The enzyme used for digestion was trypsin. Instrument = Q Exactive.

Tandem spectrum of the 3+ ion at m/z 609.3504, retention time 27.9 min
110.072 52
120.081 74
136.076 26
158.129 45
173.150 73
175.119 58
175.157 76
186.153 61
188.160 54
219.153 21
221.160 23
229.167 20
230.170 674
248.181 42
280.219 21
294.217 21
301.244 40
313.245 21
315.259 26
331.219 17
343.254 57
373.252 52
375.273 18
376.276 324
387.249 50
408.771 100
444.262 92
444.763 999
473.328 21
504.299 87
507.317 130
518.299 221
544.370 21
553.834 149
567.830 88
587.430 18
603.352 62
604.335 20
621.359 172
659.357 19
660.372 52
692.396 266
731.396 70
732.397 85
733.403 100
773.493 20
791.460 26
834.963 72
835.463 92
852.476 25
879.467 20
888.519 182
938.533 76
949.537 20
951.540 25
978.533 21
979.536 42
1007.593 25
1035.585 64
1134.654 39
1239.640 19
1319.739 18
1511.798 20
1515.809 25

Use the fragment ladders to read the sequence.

Given a precursor m/z of 609.3504 and a charge of 3+, the neutral mass equals 1825.029 Da.

y series, read from the C-terminus, starting from water plus a proton (19.018):
y1 376.276: +357.258 = K(+229.16)
y2 507.317: +131.041 = M
y3 621.359: +114.042 = N
y4 692.396: +71.037 = A
y5 791.460: +99.064 = V
y6 938.533: +147.073 = F
Subtracting the last y ion from MH+: 887.50 = an open gap

b series (read from the N-terminus; start 1.007, a proton):
b1 587.430: +586.423 = K(+229.16) with the terminal +229.16
b 773.493: +186.063 = possibly W, or A + D, or E + G
b 888.519: +115.026 = D
b 1035.585: +147.066 = F
b 1134.654: +99.069 = V
b 1319.739: +185.085 = possibly A + N, or G + Q
Step from the last b ion to MH+ less water: 488.29 = possibly K(+229.16) + M

Combined: [TMT6plex]-K[TMT6plex]{186.063}DFVANMK[TMT6plex]. These steps give only the mass of each gap.

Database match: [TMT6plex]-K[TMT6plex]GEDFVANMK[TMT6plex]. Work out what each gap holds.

Gap 186.063 -> GE (186.064)
Peptide mass: 1825.038 Da (calculated).

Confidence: 0.99
Ions assigned: 120.08 [imm(F)], 230.17 [whole tag], 294.22 [b1 2+], 376.28 [y1], 387.25 [b3 2+], 444.76 [b4 2+], 507.32 [y2], 518.30 [b5 2+], 567.83 [b6 2+], 587.43 [b1], 603.35 [b7 2+], 604.34 [y3-NH3], 621.36 [y3], 660.37 [b8 2+], 692.40 [y4], 773.49 [b3], 791.46 [y5], 888.52 [b4], 938.53 [y6], 1007.59 [a5], 1035.59 [b5], 1134.65 [b6], 1319.74 [b8]